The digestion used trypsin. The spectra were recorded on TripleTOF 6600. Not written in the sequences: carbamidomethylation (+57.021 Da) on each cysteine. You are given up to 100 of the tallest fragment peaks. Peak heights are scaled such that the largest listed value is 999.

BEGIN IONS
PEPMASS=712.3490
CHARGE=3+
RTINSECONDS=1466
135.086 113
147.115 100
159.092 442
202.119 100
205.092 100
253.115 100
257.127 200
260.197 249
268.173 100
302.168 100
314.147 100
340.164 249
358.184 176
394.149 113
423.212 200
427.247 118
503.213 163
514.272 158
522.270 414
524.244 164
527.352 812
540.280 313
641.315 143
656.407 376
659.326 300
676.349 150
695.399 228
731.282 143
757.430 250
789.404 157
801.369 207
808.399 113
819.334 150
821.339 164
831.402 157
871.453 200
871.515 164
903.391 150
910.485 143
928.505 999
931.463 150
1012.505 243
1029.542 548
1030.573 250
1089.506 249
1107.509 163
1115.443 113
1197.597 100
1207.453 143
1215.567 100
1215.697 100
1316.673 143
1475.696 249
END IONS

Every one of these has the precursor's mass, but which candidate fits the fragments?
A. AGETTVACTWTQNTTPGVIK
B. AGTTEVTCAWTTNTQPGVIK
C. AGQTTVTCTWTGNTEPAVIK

C, sequence AGQTTVTCTWTGNTEPAVIK. b and y ions matched: 2 for A, 3 for B and 14 for C.

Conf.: 0.99
Peak assignments:
147.115,y(1)
159.092,imm W
257.127,b(3)
260.197,y(2)
302.168,int. TTV
340.164,b(4)-H2O
358.184,b(4)
427.247,y(8)-H2O(2+)
527.352,y(5)
540.280,b(6)-H2O
641.315,b(7)-H2O
656.407,y(6)
659.326,b(7)
757.430,y(7)
789.404,y(14)(2+)
801.369,b(8)-H2O
819.334,b(8)
871.515,y(8)
903.391,b(9)-NH3
910.485,y(9)-H2O
928.505,y(9)
931.463,y(17)-NH3(2+)
1012.505,y(10)-NH3
1029.542,y(10)
1089.506,b(10)-NH3
1197.597,y(11)-H2O
1316.673,y(12)